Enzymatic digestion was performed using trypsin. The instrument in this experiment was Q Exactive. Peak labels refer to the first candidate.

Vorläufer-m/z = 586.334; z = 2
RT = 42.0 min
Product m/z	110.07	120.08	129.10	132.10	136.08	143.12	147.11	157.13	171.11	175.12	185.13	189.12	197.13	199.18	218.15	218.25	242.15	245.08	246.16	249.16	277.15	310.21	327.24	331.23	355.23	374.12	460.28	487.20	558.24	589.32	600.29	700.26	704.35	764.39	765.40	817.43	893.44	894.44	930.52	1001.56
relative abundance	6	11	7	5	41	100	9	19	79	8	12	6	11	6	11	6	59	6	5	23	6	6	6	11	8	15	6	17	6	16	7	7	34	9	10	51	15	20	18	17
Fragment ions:
y1-H2O 129.10
a2 143.12
y1 147.11
LA-CO internal 157.13
b2 171.11
LA internal 185.13
y2 218.15
b3 242.15
DE internal 245.08
a4 327.24
y3 331.23
b4 355.23
DEE internal 374.12
y4 460.28
LDEE internal 487.20
y5 589.32
y6 704.35
y7 817.43
y8 930.52
y9 1001.56
Best hit: GLALLDEELAK - 99%
Mods: none
Share of listed intensity explained: 70%
Cleavages seen: 9 of 10
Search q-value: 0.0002